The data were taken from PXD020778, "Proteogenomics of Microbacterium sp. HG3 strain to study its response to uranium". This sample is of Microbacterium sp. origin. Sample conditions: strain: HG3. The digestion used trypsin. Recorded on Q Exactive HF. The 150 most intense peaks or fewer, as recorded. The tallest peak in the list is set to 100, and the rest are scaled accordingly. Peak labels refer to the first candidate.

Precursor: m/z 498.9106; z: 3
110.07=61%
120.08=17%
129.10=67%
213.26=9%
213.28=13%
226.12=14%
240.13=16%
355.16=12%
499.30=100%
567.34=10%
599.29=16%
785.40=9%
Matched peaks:
y4 599.29
y6 +SV 785.40
immonium H 110.07
immonium F 120.08
Top hit: KM(+15.99)HEAPSVFNYR
Est. probability: 60%
Other possibilities: something unlisted (40%)